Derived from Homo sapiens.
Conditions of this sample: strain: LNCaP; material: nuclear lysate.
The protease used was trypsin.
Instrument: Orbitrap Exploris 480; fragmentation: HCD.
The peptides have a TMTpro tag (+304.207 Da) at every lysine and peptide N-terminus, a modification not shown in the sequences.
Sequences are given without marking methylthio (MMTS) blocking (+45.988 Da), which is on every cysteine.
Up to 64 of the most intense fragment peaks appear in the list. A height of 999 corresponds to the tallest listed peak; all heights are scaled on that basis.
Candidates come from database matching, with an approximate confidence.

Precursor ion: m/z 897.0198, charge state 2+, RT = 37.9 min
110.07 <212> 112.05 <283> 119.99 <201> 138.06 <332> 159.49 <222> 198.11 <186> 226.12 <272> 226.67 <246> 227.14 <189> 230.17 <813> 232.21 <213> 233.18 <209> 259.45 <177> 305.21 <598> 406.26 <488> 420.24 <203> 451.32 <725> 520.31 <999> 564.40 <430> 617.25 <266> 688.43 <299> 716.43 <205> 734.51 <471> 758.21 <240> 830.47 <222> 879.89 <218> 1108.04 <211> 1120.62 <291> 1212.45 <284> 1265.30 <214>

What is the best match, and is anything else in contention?
TNPVNNDGILK (0.99)

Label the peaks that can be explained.
305.21: tag ion, 406.26: b_1, 451.32: y_1, 520.31: b_2, 564.40: y_2, 688.43: a_4, 716.43: b_4, 734.51: y_4, 830.47: b_5

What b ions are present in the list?
b1, b2, b4 and b5.

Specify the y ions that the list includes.
y1, y2 and y4.

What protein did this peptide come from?
Cadherin-1 (CDH1, P12830), residues 427 to 437.

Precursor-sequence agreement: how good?
The error is -5.0 ppm relative to the theoretical m/z of 897.0243.